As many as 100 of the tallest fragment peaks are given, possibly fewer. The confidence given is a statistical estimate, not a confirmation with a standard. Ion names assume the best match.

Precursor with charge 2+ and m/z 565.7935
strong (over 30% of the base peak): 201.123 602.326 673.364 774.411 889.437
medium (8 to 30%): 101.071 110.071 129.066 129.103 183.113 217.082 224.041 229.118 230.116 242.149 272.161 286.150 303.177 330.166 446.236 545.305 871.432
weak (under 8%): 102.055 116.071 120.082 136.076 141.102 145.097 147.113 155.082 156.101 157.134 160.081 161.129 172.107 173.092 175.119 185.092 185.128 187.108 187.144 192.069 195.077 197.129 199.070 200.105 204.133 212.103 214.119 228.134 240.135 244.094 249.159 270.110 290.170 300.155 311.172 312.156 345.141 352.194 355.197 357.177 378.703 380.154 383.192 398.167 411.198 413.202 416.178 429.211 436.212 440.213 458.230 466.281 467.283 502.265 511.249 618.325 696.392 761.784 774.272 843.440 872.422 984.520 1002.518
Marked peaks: y1 +R 175.119, y7 774.411, y8 +D 889.437, y9 +I 1002.518, b2 +QI 242.149, b3 +D 357.177, y7-18^2 378.703, y8-18 871.432, y8-18^2 436.212, a1 101.071, imm. E 102.055
Assignment: QIDEVGLSNR
Chance of being right: 0.90
Runners-up: nothing close
Mods: none | Formula: C46H79N15O18 | Monoisotopic mass: 1129.5728 Da | Precursor mass error: -0.3 ppm | Neutral mass: 1129.572 Da

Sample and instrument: Sample origin: Bacillus subtilis subsp. subtilis str. 168. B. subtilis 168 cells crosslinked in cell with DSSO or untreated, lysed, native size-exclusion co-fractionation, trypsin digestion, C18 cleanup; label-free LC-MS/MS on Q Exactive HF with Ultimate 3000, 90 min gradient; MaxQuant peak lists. Proteins were digested with trypsin.